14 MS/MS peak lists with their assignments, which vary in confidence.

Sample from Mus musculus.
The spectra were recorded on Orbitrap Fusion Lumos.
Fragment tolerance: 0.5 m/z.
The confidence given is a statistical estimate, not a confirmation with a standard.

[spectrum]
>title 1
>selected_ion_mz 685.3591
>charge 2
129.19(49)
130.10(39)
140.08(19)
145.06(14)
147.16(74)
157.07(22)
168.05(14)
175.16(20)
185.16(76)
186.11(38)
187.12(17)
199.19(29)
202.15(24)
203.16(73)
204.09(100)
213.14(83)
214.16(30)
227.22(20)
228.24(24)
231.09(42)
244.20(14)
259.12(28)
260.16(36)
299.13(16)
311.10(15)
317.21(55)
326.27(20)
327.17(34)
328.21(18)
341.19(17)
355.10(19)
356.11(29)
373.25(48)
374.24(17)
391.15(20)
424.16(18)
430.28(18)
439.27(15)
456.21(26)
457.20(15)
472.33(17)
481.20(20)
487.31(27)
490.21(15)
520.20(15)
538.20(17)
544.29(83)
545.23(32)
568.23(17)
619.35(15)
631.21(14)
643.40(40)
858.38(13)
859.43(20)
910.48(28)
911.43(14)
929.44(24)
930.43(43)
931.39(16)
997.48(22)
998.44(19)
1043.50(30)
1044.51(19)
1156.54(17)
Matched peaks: no ion series assigned
Putative IDs: unidentified
Observed mass: 1368.704 Da

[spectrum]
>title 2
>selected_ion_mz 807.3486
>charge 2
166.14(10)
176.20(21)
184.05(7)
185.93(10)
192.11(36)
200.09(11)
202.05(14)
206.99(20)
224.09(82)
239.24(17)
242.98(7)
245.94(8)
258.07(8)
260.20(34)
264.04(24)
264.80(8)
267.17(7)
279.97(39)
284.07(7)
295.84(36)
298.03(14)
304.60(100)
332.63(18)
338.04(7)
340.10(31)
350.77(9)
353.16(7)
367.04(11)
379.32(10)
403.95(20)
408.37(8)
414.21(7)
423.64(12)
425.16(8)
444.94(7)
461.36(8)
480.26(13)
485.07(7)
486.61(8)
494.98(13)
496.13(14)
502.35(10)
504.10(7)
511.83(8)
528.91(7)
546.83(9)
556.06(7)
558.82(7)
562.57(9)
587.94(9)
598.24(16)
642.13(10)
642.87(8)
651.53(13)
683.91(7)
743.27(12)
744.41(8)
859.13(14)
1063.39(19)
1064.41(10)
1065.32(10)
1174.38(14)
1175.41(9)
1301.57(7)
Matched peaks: no ion series assigned
Putative IDs: no peptide assigned
Observed mass: 1612.683 Da

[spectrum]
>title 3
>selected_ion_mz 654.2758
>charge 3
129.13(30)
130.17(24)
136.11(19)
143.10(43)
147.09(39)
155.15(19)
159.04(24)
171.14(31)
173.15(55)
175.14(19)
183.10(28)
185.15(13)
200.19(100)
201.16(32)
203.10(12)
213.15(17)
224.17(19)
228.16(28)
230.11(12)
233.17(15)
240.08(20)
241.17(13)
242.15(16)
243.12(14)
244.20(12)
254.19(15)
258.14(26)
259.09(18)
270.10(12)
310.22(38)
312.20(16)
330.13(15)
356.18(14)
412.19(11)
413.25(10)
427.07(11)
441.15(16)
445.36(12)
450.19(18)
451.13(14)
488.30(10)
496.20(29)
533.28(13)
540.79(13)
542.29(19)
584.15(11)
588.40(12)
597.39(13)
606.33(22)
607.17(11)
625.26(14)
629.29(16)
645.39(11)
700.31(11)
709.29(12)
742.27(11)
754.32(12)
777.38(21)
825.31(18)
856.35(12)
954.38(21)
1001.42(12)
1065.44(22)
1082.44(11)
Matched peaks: no ion series assigned
Putative IDs: no reliable match
Observed mass: 1959.806 Da

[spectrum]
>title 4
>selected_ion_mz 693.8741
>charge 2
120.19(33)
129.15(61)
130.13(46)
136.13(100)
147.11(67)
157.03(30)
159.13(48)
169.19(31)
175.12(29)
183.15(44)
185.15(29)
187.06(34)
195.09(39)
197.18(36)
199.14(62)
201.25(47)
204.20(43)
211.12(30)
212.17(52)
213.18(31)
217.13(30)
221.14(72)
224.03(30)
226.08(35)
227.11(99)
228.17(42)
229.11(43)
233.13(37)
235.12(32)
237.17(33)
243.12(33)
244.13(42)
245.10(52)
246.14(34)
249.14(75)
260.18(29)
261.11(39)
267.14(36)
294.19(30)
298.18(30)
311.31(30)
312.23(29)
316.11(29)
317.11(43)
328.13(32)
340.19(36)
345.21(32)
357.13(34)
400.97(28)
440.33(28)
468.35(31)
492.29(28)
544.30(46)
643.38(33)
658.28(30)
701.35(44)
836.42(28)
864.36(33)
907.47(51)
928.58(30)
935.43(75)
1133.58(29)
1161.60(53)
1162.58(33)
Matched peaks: no ion series assigned
Putative IDs: no confident match
Observed mass: 1385.734 Da

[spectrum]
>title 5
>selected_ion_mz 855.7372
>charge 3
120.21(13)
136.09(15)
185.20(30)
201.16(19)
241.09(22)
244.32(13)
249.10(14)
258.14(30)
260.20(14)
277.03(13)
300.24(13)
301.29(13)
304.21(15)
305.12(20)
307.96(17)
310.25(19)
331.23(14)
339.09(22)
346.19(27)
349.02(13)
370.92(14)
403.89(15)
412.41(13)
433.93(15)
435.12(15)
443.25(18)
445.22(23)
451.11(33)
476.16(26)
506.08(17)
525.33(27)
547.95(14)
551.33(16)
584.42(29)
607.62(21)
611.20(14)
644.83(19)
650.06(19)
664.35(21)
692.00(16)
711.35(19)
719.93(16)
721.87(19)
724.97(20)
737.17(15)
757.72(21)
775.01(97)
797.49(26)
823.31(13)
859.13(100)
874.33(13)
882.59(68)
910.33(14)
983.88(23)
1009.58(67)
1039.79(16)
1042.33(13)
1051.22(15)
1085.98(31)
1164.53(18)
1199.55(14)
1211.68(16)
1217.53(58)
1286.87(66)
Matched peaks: no ion series assigned
Putative IDs: unknown
Observed mass: 2564.190 Da

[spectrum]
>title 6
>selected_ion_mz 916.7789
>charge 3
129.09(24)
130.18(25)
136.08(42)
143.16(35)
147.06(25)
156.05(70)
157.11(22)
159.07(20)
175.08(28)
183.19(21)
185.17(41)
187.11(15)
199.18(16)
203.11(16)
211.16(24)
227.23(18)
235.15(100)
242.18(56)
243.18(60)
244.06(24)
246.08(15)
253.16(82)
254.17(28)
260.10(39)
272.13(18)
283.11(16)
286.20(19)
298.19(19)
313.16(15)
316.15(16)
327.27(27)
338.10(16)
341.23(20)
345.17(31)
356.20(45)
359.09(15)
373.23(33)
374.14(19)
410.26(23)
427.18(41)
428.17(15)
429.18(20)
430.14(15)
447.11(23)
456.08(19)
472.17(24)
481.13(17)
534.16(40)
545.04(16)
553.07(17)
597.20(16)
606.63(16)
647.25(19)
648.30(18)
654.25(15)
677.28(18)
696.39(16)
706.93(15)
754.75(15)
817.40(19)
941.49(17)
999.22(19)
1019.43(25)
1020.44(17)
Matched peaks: no ion series assigned
Putative IDs: not identified
Observed mass: 2747.315 Da

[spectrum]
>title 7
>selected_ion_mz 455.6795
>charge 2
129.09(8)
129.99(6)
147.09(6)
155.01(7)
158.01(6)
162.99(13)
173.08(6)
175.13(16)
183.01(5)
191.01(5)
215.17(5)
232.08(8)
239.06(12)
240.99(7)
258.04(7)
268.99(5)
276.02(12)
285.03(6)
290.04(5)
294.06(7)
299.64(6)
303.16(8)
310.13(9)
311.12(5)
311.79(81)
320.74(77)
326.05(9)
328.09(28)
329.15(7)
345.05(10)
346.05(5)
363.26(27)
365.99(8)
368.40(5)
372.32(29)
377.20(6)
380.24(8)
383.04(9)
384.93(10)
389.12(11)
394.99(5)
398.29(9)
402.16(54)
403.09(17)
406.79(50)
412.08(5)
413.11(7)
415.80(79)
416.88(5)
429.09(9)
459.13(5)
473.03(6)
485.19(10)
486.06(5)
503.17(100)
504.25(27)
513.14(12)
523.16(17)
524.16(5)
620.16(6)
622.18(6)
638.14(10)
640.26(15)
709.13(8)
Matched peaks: 175.13 (y1 +R); 232.08 (y2 +G); 345.05 (y3 +I); 402.16 (y4 +G); 503.17 (y5 +T); 640.26 (y6 +H); 320.74 (y6^2); 372.32 (y7^2 +C); 158.01 (y1-NH3); 328.09 (y3-NH3); 485.19 (y5-H2O); 622.18 (y6-H2O); 311.79 (y6-H2O^2); 363.26 (y7-H2O^2); 173.08 (b2-H3PO4); 310.13 (b3-H3PO4); 638.14 (b7-H3PO4); 406.79 (prec-H3PO4^2); 403.09 (y4 13C); 504.25 (y5 13C)
Putative IDs:
  S[+79.9663]CHTGIGR (60%)
  S[+79.9663]CHTGLGR (35%)
Observed mass: 909.344 Da

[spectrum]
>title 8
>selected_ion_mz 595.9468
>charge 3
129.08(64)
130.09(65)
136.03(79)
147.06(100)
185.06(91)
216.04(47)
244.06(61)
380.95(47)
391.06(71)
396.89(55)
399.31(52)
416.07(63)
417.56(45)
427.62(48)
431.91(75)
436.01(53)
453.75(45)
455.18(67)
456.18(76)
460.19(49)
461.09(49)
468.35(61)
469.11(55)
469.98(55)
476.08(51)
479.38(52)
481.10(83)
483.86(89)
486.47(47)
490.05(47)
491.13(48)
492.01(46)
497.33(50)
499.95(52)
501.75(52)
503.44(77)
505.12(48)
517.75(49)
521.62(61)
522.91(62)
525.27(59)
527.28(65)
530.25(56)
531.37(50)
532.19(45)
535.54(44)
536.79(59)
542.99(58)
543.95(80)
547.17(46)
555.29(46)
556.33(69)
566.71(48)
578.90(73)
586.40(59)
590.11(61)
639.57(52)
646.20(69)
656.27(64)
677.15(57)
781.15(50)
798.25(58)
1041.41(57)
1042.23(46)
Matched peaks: no ion series assigned
Putative IDs: unknown
Observed mass: 1784.819 Da

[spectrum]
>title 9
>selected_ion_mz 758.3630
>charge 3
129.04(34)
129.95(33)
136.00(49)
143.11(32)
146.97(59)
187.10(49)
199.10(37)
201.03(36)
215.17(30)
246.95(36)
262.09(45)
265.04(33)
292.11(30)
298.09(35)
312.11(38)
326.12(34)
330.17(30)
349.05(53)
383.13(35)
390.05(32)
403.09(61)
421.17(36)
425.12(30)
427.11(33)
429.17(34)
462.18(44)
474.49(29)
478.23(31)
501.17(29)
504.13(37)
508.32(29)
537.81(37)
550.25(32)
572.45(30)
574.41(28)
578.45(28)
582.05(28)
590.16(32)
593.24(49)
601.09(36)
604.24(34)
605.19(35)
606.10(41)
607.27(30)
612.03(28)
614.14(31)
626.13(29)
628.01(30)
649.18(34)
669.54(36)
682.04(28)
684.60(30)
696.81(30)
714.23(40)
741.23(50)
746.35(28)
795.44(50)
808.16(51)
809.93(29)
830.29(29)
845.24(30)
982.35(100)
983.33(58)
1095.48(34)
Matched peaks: no ion series assigned
Putative IDs: no peptide assigned
Observed mass: 2272.067 Da

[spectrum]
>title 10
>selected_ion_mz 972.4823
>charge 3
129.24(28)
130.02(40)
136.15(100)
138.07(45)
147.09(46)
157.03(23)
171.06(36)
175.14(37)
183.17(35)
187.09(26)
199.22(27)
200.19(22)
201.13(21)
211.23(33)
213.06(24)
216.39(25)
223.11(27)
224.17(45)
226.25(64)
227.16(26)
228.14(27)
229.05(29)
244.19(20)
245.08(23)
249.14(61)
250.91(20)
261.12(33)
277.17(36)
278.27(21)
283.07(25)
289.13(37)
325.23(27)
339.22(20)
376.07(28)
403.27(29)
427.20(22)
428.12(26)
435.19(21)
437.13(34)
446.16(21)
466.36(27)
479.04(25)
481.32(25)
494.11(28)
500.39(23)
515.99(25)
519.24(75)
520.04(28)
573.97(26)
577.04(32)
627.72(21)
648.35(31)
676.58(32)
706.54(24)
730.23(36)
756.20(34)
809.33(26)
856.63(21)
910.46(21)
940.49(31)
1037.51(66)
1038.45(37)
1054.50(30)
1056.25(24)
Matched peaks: no ion series assigned
Putative IDs: unidentified
Observed mass: 2914.425 Da

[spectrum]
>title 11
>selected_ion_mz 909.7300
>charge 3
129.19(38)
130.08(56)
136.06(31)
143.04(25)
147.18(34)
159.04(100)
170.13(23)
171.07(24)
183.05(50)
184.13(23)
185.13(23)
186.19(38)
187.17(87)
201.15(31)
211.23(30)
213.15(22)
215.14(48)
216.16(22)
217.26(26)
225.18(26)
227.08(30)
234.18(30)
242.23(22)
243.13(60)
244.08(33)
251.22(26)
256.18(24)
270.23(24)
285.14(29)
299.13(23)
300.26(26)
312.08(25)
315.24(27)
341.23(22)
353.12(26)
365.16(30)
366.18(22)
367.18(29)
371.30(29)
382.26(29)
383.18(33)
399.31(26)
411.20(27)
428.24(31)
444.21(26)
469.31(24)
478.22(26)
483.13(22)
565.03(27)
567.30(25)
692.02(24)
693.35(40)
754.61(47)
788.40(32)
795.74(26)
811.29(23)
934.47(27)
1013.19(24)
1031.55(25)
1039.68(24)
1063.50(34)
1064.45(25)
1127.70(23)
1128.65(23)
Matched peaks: no ion series assigned
Putative IDs: no confident match
Observed mass: 2726.168 Da

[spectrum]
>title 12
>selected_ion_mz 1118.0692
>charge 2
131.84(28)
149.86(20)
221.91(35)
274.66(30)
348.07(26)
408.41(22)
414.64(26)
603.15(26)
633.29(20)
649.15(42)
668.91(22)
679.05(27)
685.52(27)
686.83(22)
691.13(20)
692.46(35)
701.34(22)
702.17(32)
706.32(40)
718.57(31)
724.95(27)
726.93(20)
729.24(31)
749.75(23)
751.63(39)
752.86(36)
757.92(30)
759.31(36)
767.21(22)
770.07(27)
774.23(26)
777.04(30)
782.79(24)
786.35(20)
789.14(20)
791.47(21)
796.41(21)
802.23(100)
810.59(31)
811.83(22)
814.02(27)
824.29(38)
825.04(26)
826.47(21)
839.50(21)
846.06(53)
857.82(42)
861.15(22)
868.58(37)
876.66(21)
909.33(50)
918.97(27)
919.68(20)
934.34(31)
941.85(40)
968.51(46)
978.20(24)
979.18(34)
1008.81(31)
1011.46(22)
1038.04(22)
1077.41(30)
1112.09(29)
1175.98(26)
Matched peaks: no ion series assigned
Putative IDs: no reliable match
Observed mass: 2234.124 Da

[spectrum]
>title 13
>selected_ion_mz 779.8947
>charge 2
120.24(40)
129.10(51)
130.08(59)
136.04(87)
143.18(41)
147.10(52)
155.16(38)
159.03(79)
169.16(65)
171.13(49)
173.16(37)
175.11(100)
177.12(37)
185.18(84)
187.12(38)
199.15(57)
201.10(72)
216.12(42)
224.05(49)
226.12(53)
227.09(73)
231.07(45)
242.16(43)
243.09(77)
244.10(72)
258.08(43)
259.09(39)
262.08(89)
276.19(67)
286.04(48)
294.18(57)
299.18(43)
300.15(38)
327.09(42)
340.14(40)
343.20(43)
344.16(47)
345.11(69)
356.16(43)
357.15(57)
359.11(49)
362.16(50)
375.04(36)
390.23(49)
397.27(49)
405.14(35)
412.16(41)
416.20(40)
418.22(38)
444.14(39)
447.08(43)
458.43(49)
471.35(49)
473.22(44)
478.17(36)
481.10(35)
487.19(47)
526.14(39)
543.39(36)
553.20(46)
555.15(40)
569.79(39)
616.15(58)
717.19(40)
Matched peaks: 175.11 (y1 +R); 345.11 (y3 +LG); 416.20 (y4 +A); 473.22 (y5 +G); 258.08 (b2 +RT); 129.10 (a1); 343.20 (a3); 120.24 (imm. F)
Putative IDs:
  RTLY[+79.9663]DLFPGALGR (50%)
  RT[+79.9663]LYDLFPGALGR (15%)
  anything else (35%)
Observed mass: 1557.775 Da

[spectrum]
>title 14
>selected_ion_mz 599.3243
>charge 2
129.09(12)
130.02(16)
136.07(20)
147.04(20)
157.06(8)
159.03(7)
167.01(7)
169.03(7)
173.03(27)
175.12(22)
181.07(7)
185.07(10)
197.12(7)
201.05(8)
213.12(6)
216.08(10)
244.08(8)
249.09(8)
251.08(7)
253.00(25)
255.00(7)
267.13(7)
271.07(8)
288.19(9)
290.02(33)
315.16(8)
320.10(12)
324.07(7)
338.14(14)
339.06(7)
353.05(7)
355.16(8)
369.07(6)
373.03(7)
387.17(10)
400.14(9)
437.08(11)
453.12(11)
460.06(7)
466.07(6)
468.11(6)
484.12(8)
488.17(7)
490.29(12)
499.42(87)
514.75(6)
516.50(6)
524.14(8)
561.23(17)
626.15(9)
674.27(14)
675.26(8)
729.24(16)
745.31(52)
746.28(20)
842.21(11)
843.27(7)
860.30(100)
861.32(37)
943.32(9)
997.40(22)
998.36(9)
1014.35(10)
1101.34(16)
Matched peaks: 175.12 (y1 +R); 288.19 (y2 +I); 490.29 (y4 +VC); 561.23 (y5 +A); 674.27 (y6 +L); 997.40 (y8 +RS[+79.9663]); 499.42 (y8^2); 157.06 (y1-H2O); 271.07 (y2-NH3); 373.03 (y3-H2O); 338.14 (b3-H2O); 675.26 (y6 13C); 998.36 (y8 13C)
Putative IDs:
  KARS[+79.9663]LAVCIR via the M+1 peak (99%)
Matched intensity: 25%
Observed mass: 1196.634 Da (M+1 peak)